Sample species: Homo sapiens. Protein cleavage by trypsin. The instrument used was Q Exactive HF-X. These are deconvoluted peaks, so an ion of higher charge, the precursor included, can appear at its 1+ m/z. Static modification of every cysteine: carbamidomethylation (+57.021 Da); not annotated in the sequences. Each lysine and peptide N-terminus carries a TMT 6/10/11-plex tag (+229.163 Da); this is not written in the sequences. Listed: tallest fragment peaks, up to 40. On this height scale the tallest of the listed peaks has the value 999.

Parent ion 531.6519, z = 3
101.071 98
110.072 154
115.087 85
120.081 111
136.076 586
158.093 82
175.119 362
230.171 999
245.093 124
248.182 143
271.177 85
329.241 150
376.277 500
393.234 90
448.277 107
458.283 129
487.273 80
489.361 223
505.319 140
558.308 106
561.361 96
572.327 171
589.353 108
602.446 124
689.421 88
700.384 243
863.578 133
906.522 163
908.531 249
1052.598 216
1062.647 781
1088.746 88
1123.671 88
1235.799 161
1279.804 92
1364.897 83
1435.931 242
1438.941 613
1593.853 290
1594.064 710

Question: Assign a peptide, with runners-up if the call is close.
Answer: VENQYQLLK
Reliability: 0.99
Could also be: none close

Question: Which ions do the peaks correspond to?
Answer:
101.071 → imm. Q
136.076 → imm. Y
230.171 → intact tag
329.241 → b1
376.277 → y1
458.283 → b2
489.361 → y2
572.327 → b3
602.446 → y3
700.384 → b4

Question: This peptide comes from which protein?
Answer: Inhibitor of nuclear factor kappa-B kinase-interacting protein (IKBIP, Q70UQ0), residues 72 to 80.